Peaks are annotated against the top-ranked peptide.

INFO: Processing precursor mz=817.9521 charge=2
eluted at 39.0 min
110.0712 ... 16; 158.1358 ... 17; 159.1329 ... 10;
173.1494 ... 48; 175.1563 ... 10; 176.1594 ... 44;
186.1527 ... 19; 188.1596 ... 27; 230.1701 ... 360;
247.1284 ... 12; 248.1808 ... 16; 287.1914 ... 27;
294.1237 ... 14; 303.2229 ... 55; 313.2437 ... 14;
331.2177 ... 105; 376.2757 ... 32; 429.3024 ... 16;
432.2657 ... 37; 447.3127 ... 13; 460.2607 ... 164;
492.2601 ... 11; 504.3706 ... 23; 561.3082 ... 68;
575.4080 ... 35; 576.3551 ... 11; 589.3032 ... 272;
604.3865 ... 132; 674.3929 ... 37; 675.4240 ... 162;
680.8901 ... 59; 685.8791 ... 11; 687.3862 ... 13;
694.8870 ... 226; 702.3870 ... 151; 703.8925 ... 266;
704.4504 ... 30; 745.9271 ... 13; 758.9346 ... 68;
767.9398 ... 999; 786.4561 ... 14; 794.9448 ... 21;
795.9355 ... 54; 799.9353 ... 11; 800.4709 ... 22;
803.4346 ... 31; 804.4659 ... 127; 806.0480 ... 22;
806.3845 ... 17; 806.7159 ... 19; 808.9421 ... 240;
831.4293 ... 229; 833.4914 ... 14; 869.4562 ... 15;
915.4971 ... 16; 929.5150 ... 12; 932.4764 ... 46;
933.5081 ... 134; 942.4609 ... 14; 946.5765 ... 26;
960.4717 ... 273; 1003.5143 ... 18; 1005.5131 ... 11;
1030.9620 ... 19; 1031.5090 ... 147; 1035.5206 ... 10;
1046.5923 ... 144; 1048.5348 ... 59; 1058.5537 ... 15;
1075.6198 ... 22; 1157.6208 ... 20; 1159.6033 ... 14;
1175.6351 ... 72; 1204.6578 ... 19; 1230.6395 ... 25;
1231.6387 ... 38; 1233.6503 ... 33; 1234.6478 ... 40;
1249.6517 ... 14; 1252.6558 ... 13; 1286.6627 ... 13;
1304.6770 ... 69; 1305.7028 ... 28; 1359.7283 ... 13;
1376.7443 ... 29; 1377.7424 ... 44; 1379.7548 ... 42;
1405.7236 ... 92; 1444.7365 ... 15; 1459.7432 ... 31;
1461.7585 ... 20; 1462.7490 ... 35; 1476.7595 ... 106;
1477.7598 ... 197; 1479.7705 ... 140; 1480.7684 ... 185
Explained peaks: y1 +K[TMT6plex] = 376.2757, y2 +K[Succinyl] = 604.3865, y3 +A = 675.4240, y4 +E = 804.4659, y5 +E = 933.5081, y6 +L = 1046.5923, y7 +E = 1175.6351, y8 +E = 1304.6770, b1 +[TMT6plex]-T = 331.2177, b2 +E = 460.2607, b3 +E = 589.3032, b4 +L = 702.3870, b5 +E = 831.4293, b6 +E = 960.4717, b7 +A = 1031.5090, y4-18 = 786.4561, y5-18 = 915.4971, y7-18 = 1157.6208, y8-18 = 1286.6627, b6-18 = 942.4609, a1 = 303.2229, a2 = 432.2657, a3 = 561.3082, a4 = 674.3929, a5 = 803.4346, a6 = 932.4764, a7 = 1003.5143, precursor-18(2+) = 808.9421, intact tag = 230.1701
Proposed peptides:
1) [TMT6plex]-TEELEEAK[Succinyl]K[TMT6plex] (probable, 90%)
Modified residues: a TMT 6/10/11-plex tag on the N-terminus, succinylation on K8 and a TMT 6/10/11-plex tag on K9
Monoisotopic mass: 1633.8816 Da
Precursor error: +4.9 ppm
Share of listed intensity explained: 47%
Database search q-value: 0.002
Neutral mass: 1633.890 Da

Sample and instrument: The sample analysed here came from Mus musculus. Digestion protease: trypsin. Instrument for these spectra: Orbitrap Fusion Lumos.